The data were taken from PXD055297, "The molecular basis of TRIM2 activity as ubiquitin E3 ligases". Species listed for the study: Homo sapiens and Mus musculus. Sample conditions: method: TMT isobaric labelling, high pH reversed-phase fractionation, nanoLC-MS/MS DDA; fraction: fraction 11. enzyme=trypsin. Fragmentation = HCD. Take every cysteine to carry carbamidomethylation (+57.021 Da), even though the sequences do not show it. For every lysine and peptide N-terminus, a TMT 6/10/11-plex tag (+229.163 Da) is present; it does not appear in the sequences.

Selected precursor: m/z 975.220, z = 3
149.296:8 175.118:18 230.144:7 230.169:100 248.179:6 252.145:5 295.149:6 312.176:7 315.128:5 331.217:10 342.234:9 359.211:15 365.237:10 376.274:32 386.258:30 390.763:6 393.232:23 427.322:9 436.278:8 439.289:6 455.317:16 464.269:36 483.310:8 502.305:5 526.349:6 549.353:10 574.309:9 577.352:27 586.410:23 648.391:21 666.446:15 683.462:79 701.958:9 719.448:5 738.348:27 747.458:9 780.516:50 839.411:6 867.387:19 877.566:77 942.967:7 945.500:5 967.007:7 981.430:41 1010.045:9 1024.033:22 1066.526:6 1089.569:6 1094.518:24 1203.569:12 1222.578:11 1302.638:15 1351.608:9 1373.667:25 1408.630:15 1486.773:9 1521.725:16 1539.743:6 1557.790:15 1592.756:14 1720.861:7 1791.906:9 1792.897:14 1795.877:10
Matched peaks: {"y1 +K": 376.274, "y3 +PI": 586.410, "y4 +P": 683.462, "y4(2+)": 342.234, "y5 +P": 780.516, "y5(2+)": 390.763, "y6 +P": 877.566, "y6(2+)": 439.289, "y8(2+) +PK": 666.446, "y9(2+) +A": 701.958, "b1 +E": 359.211, "b4 +YTD": 738.348, "b5 +E": 867.387, "b6 +N": 981.430, "b7 +I": 1094.518, "b8 +Q": 1222.578, "b9 +E": 1351.608, "b10 +G": 1408.630, "b11 +L": 1521.725, "b12 +A": 1592.756, "b14(2+) +PK": 1024.033, "a1": 331.217, "a7": 1066.526, "int. QEG": 315.128, "int. PK-28": 427.322, "int. PK": 455.317, "int. APK": 526.349, "intact tag": 230.169}
Rank 1: EYTDENIQEGLAPKPPPPIK, 0.99
Modifications: only the fixed ones; Calculated mass: 2922.6311 Da; Matched intensity: 62%; Cleavages seen: 15 of 19; Order not shown by the fragments: Y2-D4, P13-K14, P18-I19